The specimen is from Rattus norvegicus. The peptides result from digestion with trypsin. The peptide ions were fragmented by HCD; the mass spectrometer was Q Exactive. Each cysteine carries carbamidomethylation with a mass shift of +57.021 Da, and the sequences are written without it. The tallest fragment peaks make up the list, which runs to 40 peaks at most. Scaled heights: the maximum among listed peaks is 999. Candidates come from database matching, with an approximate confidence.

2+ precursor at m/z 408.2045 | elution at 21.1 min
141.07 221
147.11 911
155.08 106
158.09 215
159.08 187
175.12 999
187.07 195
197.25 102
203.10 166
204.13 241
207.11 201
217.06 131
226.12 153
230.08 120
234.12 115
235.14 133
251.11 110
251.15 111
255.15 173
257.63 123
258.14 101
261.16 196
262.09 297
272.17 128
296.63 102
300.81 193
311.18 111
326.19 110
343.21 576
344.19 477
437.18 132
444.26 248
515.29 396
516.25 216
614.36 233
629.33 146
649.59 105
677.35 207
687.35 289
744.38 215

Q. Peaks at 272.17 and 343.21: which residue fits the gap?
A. gap=71.04; residue=alanine (A); residue mass=71.04

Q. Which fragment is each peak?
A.
mz,ion
175.12,y1
272.17,y2
343.21,y3
444.26,y4
515.29,y5
687.35,y7
744.38,y8
255.15,y2-NH3
326.19,y3-NH3
158.09,a3
230.08,int. GGD

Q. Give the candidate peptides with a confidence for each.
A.
* AGGDATAPR | very strong, 99%

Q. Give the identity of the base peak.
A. m/z 175.12 corresponds to y1, i.e. the last residue (R), charge 1+.

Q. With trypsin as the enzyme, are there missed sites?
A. None.

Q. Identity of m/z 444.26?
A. The ion observed at m/z 444.26 is y4. It represents the last 4 residues (TAPR), charge 1+.